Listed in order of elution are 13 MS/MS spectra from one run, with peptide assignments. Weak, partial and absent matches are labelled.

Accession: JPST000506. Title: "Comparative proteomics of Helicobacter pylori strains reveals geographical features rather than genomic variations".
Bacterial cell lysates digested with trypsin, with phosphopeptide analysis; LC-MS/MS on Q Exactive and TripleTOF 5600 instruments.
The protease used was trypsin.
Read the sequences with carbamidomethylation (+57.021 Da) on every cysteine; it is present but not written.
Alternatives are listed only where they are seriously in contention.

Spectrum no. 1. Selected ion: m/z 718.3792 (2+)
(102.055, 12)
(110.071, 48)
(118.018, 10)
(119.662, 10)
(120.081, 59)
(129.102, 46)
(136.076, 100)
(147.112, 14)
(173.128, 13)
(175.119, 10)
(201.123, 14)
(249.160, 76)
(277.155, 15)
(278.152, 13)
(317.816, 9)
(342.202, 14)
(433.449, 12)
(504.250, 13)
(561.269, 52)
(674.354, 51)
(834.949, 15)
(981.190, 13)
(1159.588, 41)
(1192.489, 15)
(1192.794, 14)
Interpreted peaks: y1 at 147.112, y2 at 278.152, y4 at 504.250, y5 at 561.269, y6 at 674.354, y11 at 1159.588, b2 at 277.155, y1-H2O at 129.102, a2 at 249.160, int DLI at 342.202, imm(E) at 102.055, imm(Y) at 136.076
Sequence: LYGSDLILGPEMK (secure)
Intensity explained: 65%

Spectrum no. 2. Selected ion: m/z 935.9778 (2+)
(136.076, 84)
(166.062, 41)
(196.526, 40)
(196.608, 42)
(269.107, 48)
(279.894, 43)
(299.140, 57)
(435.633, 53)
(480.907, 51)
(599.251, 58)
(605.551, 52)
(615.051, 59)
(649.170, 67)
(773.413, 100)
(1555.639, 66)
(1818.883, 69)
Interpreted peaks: y9 at 773.413, b2 at 269.107
Sequence: MHNDFNLLILSGPSGAGK (uncertain)

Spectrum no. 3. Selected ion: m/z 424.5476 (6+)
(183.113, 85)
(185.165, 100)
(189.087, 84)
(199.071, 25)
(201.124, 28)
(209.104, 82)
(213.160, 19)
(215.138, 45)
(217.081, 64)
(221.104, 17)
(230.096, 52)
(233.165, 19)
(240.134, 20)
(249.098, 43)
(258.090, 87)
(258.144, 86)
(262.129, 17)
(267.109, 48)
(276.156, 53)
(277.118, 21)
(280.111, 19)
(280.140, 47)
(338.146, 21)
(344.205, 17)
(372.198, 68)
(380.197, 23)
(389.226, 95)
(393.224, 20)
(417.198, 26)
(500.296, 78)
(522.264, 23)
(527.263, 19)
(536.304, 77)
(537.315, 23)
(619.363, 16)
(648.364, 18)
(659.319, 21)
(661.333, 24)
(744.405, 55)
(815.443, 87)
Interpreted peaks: y2 at 276.156, y4 at 536.304, y6 at 744.405, y7 at 815.443, b3 at 372.198, b4 at 500.296, b10^3 at 417.198, y2-H2O at 258.144, a3 at 344.205, int HAA at 280.140, int EHA at 338.146, int LEH at 380.197, int AAHL at 393.224, int HLFE at 527.263
Sequence: RTNKPCFESEVLEHAAHLFEK (probable)
Intensity explained: 38%

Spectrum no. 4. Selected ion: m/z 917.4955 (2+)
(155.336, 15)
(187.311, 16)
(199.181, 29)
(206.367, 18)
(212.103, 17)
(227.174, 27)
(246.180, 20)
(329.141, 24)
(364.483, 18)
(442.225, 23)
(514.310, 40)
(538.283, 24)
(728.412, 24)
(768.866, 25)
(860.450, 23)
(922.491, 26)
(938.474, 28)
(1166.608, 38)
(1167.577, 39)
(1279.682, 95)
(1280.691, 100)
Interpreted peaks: y4 at 514.310, y7 at 938.474, y9 at 1166.608, y10 at 1279.682, b2 at 227.174, b5-NH3 at 538.283, a2 at 199.181, int PN at 212.103, y10+i at 1280.691
Sequence: LLDNVIDLNFYPNRK (probable)
Intensity explained: 59%

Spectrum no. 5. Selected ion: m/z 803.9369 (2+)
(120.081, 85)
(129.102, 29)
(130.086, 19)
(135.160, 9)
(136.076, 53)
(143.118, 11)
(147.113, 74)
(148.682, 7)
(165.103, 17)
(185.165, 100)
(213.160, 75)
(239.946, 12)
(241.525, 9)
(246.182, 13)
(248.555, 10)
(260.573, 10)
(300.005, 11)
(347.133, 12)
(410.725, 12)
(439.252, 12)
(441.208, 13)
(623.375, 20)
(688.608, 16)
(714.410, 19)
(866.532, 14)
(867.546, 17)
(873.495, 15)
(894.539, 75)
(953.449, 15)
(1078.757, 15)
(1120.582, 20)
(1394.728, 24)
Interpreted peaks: y1 at 147.113, y2 at 246.182, y5 at 623.375, y11 at 1394.728, b2 at 213.160, y1-H2O at 129.102, y1-NH3 at 130.086, a2 at 185.165, imm(F) at 120.081, imm(Y) at 136.076
Sequence: IVFQDMLHYTIVK (probable)
Intensity explained: 58%

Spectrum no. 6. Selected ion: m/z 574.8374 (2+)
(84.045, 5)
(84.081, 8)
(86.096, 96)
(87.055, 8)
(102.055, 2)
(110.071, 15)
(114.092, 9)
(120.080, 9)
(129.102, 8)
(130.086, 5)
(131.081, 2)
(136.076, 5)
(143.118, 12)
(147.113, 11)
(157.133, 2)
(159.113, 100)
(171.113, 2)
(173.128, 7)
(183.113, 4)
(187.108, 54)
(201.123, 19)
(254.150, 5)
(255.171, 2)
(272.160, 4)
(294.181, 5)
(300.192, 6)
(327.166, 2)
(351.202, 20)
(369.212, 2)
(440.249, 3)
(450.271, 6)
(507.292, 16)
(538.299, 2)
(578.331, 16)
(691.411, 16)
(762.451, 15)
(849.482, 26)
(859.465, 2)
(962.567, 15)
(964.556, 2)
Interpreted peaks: y1 at 147.113, y2 at 294.181, y3 at 351.202, y4 at 450.271, y5 at 507.292, y6 at 578.331, y7 at 691.411, y8 at 762.451, y9 at 849.482, y10 at 962.567, b2 at 187.108, b3 at 300.192, y1-H2O at 129.102, y1-NH3 at 130.086, b4-H2O at 369.212, b5-H2O at 440.249, a2 at 159.113, int LS-CO at 173.128, int LS-H2O at 183.113, int LS at 201.123, int LSA-H2O at 254.150, int LSA at 272.160, imm(K-NH3) at 84.081, imm(L/I) at 86.096, imm(F) at 120.080
Sequence: SVLSALAGVGFK (secure)
Intensity explained: 87%

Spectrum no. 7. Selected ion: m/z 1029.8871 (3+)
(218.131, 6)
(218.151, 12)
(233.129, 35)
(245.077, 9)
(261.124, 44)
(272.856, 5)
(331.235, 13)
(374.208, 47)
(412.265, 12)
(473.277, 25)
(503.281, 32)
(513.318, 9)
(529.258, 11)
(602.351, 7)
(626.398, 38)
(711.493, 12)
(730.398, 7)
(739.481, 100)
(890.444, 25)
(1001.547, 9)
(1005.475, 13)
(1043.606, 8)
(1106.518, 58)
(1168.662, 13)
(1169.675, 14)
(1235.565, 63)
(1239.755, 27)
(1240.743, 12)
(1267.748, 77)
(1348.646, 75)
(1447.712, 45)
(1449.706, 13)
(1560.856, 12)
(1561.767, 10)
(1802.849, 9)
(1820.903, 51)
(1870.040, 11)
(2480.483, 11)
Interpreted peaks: y2 at 218.151, y3 at 331.235, y5 at 503.281, y6 at 602.351, y7 at 730.398, y8 at 890.444, y9 at 1005.475, y10 at 1106.518, y11 at 1235.565, y12 at 1348.646, int PYL at 374.208, int VPYL at 473.277
Sequence: GQVITLIGKDEVPYLILETDCQVGDIAK (probable)
Intensity explained: 39%

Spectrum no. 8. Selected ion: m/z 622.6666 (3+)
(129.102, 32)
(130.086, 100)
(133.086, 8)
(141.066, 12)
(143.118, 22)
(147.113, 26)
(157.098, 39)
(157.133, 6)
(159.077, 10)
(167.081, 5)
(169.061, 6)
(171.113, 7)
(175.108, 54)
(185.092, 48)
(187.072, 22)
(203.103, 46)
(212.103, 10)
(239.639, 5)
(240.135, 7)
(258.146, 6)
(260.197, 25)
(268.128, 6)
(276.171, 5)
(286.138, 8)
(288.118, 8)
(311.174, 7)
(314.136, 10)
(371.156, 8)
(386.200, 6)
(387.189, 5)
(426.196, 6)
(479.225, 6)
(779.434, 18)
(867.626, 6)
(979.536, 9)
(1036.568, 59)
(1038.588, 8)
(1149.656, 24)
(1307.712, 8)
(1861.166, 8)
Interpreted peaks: y1 at 147.113, y2 at 260.197, y6 at 779.434, y8 at 979.536, y9 at 1036.568, y10 at 1149.656, y12 at 1307.712, b2 at 203.103, y1-H2O at 129.102, y1-NH3 at 130.086, b2-H2O at 185.092, b3-H2O at 314.136, b4-H2O at 371.156, a2 at 175.108, int AS-H2O at 141.066, int VA-CO at 143.118, int GV at 157.098, int AS at 159.077, int EG-H2O at 169.061, int VA at 171.113, int EG at 187.072, int VAS-H2O at 240.135, int VAS at 258.146, int EGV-H2O at 268.128, int FK at 276.171, int EGV at 286.138, int TEG at 288.118, int TEGV at 387.189
Sequence: TTEGVASAIGSIFKDEIK (probable)
Intensity explained: 89%

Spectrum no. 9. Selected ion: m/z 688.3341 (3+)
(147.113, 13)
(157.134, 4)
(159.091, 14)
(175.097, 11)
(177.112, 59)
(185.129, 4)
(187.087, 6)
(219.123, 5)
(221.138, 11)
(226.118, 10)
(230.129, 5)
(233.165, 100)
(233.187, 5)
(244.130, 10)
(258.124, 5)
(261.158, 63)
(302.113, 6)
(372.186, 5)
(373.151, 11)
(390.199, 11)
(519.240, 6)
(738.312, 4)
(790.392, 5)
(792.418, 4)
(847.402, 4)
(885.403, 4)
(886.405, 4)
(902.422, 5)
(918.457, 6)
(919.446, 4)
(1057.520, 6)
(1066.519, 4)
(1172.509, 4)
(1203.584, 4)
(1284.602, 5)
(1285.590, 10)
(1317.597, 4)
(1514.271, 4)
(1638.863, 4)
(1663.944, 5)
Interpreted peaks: y1 at 147.113, y3 at 390.199, y4 at 519.240, y7 at 790.392, y8 at 918.457, y11 at 1317.597, b2 at 261.158, y2-NH3 at 244.130, y3-H2O at 372.186, y3-NH3^2 at 187.087, a2 at 233.165, int LA-CO at 157.134, int LA at 185.129, int AW-CO at 230.129, int AW at 258.124, int WD at 302.113, int AWD at 373.151, imm(W) at 159.091
Sequence: FLAWDLDHFQSALEENK (probable)
Intensity explained: 61%

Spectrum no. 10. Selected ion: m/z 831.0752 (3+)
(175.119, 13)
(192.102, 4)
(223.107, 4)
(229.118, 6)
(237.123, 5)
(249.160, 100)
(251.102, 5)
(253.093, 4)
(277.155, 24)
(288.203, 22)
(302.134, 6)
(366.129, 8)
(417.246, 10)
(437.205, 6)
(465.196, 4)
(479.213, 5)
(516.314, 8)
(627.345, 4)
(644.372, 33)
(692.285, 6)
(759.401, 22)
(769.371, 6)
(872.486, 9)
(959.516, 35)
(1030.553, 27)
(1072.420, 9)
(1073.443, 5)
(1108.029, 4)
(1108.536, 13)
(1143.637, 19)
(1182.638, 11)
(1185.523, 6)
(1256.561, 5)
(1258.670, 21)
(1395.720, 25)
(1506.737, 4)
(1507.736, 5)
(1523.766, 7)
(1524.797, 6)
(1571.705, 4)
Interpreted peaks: y1 at 175.119, y2 at 288.203, y3 at 417.246, y4 at 516.314, y5 at 644.372, y6 at 759.401, y7 at 872.486, y8 at 959.516, y9 at 1030.553, y10 at 1143.637, y11 at 1258.670, y12 at 1395.720, y19^2 at 1108.029, b2 at 277.155, b4 at 479.213, y5-NH3 at 627.345, a2 at 249.160, int YS-CO at 223.107, int VE at 229.118, int YS at 251.102, int HD at 253.093, int SDV at 302.134, int YSD at 366.129, int YSDV at 465.196
Sequence: IYSDVENFQHDLASLDQVELR (secure)
Intensity explained: 80%

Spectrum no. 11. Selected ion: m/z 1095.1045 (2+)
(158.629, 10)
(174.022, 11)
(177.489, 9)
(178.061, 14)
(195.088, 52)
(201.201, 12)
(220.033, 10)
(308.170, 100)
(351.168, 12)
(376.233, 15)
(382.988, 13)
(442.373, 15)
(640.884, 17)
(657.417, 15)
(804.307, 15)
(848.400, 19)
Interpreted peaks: b2 at 195.088, b3 at 308.170
Sequence: GHLLADTYALAATTGNVFILK (uncertain)

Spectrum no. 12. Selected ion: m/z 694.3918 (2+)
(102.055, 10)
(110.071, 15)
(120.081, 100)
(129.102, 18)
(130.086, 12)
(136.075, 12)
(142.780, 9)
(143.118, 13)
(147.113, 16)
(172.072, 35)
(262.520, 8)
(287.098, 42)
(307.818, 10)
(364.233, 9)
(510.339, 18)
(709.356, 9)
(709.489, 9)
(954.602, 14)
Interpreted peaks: y1 at 147.113, y4 at 510.339, b2 at 172.072, b3 at 287.098, y1-H2O at 129.102, y1-NH3 at 130.086, int LLH at 364.233, imm(H) at 110.071, imm(F) at 120.081
Sequence: NGDFAFLLHIIK (probable)
Intensity explained: 74%

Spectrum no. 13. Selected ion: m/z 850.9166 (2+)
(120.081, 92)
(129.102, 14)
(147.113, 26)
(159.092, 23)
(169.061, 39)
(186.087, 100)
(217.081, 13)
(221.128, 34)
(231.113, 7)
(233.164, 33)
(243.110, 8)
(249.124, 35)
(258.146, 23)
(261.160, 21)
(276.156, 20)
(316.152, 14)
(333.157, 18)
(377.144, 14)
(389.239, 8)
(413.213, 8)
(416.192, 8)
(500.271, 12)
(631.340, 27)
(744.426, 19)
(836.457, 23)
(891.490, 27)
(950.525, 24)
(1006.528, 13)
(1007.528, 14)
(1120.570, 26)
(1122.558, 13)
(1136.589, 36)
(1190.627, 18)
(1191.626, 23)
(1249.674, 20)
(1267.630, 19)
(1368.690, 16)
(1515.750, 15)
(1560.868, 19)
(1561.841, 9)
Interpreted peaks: y1 at 147.113, y2 at 276.156, y3 at 389.239, y5 at 631.340, y6 at 744.426, y7 at 891.490, y8 at 1006.528, y9 at 1120.570, y10 at 1267.630, y11 at 1368.690, y12 at 1515.750, b2 at 186.087, b3 at 333.157, y1-H2O at 129.102, y2-H2O at 258.146, y4-NH3 at 500.271, b2-NH3 at 169.061, b4-H2O at 416.192, int FT-CO at 221.128, int FT-H2O at 231.113, int FL-CO at 233.164, int NQ at 243.110, int FT at 249.124, int FL at 261.160, int FND at 377.144, imm(F) at 120.081, y8+i at 1007.528
Sequence: GQFTFNDFLNQIEK (secure)
Intensity explained: 74%